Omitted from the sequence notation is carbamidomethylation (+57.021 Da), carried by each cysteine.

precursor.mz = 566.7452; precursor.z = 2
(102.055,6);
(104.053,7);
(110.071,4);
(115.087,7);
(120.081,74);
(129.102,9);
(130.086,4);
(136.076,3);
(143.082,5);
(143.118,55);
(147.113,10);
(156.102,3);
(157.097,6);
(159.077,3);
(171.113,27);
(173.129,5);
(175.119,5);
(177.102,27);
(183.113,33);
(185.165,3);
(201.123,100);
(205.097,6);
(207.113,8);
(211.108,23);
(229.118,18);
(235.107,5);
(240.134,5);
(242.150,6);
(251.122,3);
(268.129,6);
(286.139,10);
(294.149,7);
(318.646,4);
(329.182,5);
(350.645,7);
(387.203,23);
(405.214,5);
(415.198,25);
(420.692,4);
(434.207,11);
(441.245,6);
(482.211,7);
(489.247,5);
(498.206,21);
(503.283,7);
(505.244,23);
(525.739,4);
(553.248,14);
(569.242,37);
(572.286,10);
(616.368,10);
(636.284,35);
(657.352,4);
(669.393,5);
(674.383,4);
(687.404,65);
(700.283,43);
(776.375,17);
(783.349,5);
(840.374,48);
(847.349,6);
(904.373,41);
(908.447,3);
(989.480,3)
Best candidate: EVGFMAGM(ox)M(ox)K - 90% or EVGFM(ox)AGMM(ox)K - 10%
Positional isomers that this scan does not fully resolve.
Error: -0.4 ppm
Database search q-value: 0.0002
Measured neutral mass: 1131.476 Da
Order not shown by the fragments: E1-V2, G7-M8
Fragment assignments (first sequence):
  102.055 a1
  104.053 imm(M)
  120.081 imm(F)
  129.102 y1-H2O
  130.086 y1-NH3
  147.113 y1
  157.097 VG internal
  177.102 GF-CO internal
  201.123 a2
  205.097 GF internal
  211.108 b2-H2O
  229.118 b2
  268.129 b3-H2O
  286.139 b3
  294.149 y2
  318.646 y6-CH4SO^2
  350.645 y6^2
  415.198 b4-H2O
  434.207 y4-CH4SO
  498.206 y4
  505.244 y5-CH4SO
  569.242 y5
  636.284 y6-CH4SO
  700.283 y6
  783.349 y7-CH4SO
  840.374 y8-CH4SO
  847.349 y7
  904.373 y8

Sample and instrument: The sample was digested using trypsin. Measured on Orbitrap Exploris 480 (HCD).